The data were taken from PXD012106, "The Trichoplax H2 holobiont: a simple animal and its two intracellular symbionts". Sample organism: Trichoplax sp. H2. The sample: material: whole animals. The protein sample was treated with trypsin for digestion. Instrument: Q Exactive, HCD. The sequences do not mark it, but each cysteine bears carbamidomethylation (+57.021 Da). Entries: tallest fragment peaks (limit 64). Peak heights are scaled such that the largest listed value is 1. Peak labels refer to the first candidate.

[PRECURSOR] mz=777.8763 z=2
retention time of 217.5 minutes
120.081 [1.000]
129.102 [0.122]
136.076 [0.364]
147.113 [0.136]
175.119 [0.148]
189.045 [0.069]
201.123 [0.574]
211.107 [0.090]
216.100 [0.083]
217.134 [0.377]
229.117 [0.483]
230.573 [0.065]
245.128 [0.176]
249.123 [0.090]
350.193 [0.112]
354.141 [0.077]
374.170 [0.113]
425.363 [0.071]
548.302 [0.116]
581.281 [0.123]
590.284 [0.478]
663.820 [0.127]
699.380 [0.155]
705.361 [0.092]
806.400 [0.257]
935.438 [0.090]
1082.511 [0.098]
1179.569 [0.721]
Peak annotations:
F immonium	120.081
y1+	175.119
a2+	201.123
b2-H2O+	211.107
int FP-CO	217.134
b2+	229.117
int FP	245.128
int PFE	374.170
y10-H2O++	581.281
y10++	590.284
y11++	663.820
y6+	705.361
y7+	806.400
y8+	935.438
y9+	1082.511
y10+	1179.569
Suggested sequence: EVFPFETTTDNVR
Estimated confidence: 99%
Calculated monoisotopic mass: 1553.7362 Da | Error: +1.2 ppm | Explained intensity: 77% | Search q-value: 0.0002 | Protein match: Globin domain-containing protein (TRIADDRAFT_57230, B3RYV6) | Location: 56-68 | Observed mass: 1553.738 Da | Order taken from the database: E1-V2, T8-V12